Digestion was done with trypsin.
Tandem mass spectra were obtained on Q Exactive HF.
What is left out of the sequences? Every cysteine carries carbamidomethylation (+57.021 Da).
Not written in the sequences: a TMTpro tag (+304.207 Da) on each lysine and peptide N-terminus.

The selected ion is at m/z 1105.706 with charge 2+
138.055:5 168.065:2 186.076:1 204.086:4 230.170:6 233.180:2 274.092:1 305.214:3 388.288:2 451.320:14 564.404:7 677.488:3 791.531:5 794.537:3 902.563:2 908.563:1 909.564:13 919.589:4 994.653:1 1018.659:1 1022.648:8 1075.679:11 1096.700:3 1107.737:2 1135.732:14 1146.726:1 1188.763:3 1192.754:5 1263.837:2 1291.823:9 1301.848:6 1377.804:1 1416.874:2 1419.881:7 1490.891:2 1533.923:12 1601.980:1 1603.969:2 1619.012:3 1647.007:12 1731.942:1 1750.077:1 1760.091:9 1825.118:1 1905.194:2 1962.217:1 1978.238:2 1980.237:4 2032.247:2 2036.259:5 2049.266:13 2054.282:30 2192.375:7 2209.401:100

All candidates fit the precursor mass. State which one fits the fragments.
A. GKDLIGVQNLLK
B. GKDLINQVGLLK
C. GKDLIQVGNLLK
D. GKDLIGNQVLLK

Best fit: A

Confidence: high, 99%
Identified fragments: intact tag (305.214), y_1 (451.320), y_2 (564.404), y_3 (677.488), y_4 (791.531), b_2 (794.537), y_5-17 (902.563), b_3 (909.564), y_5 (919.589), a_4 (994.653), y_6 (1018.659), b_4 (1022.648), y_7 (1075.679), precursor-18(2+) (1096.700), a_5 (1107.737), b_5 (1135.732), y_8 (1188.763), b_6 (1192.754), b_7 (1291.823), y_9 (1301.848), y_10 (1416.874), b_8 (1419.881), b_9 (1533.923), a_10 (1619.012), b_10 (1647.007), b_11 (1760.091)